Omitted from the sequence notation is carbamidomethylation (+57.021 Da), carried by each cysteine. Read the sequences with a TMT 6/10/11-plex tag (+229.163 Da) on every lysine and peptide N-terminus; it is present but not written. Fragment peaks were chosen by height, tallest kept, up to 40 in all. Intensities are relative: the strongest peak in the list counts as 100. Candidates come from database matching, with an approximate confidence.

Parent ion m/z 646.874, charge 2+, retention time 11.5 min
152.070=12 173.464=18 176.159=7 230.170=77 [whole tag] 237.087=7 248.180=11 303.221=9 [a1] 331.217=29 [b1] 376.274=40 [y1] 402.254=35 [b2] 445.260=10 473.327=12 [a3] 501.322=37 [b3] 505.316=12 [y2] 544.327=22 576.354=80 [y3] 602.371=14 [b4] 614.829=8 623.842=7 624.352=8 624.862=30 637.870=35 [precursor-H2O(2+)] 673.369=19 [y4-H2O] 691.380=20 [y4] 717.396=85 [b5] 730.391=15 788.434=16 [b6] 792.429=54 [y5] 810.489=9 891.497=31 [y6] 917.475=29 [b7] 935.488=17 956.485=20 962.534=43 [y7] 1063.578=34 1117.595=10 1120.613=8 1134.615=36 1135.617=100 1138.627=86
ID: TAVTDAEK
How sure: 99%
Mods: only the fixed ones
Share of listed intensity explained: 59%
Backbone bonds with an ion: 7 of 7
From protein: Uncharacterized protein (CTHT_0051490, G0SDE4)
Location: 384-391
Residues whose order the peaks leave open: none

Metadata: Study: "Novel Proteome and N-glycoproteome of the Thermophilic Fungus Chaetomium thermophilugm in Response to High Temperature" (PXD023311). The biological source of the sample is Thermochaetoides thermophila. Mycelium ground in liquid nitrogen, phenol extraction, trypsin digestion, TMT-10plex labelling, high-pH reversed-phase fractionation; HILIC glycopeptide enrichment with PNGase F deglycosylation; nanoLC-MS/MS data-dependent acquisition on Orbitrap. The sample: strain: CGMCC 3.17990; material: mycelium; medium: CCM medium; time: 3 days growth; temperature: 30, 50 and 55 °C mixed in one TMT set; fraction: 7. The protease here was trypsin. Instrument and fragmentation method: Q Exactive Plus, HCD.